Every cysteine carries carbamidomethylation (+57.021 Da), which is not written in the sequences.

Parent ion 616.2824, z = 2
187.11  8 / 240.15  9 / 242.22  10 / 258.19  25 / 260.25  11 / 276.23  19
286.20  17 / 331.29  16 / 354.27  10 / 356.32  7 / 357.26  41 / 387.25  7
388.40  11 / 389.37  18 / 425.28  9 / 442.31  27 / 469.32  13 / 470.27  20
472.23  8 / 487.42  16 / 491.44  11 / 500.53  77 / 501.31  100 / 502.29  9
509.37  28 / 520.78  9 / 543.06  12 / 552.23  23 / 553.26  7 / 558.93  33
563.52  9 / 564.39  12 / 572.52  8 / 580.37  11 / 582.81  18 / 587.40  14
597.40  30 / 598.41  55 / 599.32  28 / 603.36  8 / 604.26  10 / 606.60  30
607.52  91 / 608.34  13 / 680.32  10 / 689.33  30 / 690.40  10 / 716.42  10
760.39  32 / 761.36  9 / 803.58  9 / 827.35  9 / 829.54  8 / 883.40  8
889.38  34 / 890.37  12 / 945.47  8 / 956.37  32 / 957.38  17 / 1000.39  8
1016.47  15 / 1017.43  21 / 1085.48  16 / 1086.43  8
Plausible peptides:
#1 DVQEAHFEEK - 0.99
Molecular formula: C53H78N14O20 | Theoretical neutral mass: 1230.5517 Da | Mass error: -1.2 ppm | Share of listed intensity explained: 38% | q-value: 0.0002 | Measured neutral mass: 1230.550 Da | Stretches of unproven order: none
Annotated peaks:
187.11  8 (a2) / 240.15  9 (?) / 242.22  10 (?) / 258.19  25 (?) / 260.25  11 (?) / 276.23  19 (y2)
286.20  17 (?) / 331.29  16 (?) / 354.27  10 (?) / 356.32  7 (?) / 357.26  41 (?) / 387.25  7 (y3-18)
388.40  11 (?) / 389.37  18 (?) / 425.28  9 (?) / 442.31  27 (?) / 469.32  13 (?) / 470.27  20 (?)
472.23  8 (b4) / 487.42  16 (?) / 491.44  11 (?) / 500.53  77 (?) / 501.31  100 (?) / 502.29  9 (?)
509.37  28 (y8^2+) / 520.78  9 (?) / 543.06  12 (?) / 552.23  23 (y4) / 553.26  7 (y4 isotope) / 558.93  33 (y9^2+)
563.52  9 (?) / 564.39  12 (?) / 572.52  8 (?) / 580.37  11 (?) / 582.81  18 (?) / 587.40  14 (?)
597.40  30 (?) / 598.41  55 (?) / 599.32  28 (?) / 603.36  8 (?) / 604.26  10 (?) / 606.60  30 (?)
607.52  91 (precursor-18^2+) / 608.34  13 (?) / 680.32  10 (b6) / 689.33  30 (y5) / 690.40  10 (y5 isotope) / 716.42  10 (?)
760.39  32 (y6) / 761.36  9 (y6 isotope) / 803.58  9 (?) / 827.35  9 (b7) / 829.54  8 (?) / 883.40  8 (?)
889.38  34 (y7) / 890.37  12 (y7 isotope) / 945.47  8 (?) / 956.37  32 (b8) / 957.38  17 (b8 isotope) / 1000.39  8 (y8-17)
1016.47  15 (?) / 1017.43  21 (y8) / 1085.48  16 (b9) / 1086.43  8 (b9 isotope)

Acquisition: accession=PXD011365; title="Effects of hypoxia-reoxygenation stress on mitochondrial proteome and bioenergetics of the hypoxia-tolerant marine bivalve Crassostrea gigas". The sample was prepared from Magallana gigas. Sample conditions: material: gill mitochondria; extract: phosphoprotein-enriched mitochondrial proteins. Protein digestion was performed with trypsin. Fragment m/z values are accurate only to about 0.5.